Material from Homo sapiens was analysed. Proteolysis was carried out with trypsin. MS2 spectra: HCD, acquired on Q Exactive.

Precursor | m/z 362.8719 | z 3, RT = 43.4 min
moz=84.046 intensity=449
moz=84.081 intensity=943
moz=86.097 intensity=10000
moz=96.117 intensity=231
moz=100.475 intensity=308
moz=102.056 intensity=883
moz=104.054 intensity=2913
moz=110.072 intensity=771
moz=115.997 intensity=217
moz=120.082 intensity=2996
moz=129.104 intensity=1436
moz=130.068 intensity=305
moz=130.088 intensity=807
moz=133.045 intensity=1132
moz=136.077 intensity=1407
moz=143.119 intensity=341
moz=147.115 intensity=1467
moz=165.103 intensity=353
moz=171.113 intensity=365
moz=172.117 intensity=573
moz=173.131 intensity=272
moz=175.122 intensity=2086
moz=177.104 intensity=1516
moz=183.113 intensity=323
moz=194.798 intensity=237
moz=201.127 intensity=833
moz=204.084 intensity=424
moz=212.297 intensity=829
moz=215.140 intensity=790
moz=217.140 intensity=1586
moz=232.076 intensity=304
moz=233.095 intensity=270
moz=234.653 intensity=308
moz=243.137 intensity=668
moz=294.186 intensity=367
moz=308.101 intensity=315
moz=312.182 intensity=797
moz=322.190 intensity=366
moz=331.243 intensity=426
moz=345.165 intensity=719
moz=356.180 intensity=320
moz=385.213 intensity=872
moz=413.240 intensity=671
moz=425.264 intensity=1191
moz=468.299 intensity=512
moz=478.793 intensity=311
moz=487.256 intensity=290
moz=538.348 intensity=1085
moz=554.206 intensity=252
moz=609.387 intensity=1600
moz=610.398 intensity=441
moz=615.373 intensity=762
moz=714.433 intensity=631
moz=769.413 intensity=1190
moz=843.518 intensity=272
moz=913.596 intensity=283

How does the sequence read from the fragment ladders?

The precursor has m/z 362.8719 and charge 3+, which gives a neutral mass of 1085.594 Da.

Start at 19.018 (water plus a proton) and follow the y series from the C-terminus:
y1 175.122: +156.104 = R
y2 312.182: +137.060 = H
y3 425.264: +113.082 = L/I
y4 538.348: +113.084 = L/I
y5 609.387: +71.039 = A
y6 769.413: +160.026 = C(+57.02)
Going from the last y ion to the whole peptide (MH+): 317.19 = a gap (residues unknown)

Reading, N- to C-terminus: [gap 317.19]C(+57.02)ALLHR (unresolved stretches are given as masses). L stands for leucine or isoleucine, which have the same mass.

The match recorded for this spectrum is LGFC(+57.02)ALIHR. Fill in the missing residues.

Gap 317.19 -> LGF (317.174)
The whole peptide comes to 1085.580 Da, against 1085.594 measured.

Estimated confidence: high, 99%
Peak labels: 86.097 [Imm-L/I], 110.072 [Imm-H], 120.082 [Imm-F], 133.045 [Imm-C(cam)], 143.119 [a2], 171.113 [b2], 175.122 [y1], 232.076 [internal C(+57.02)A], 312.182 [y2], 385.213 [y6++], 425.264 [y3], 487.256 [y8++], 538.348 [y4], 609.387 [y5], 769.413 [y6]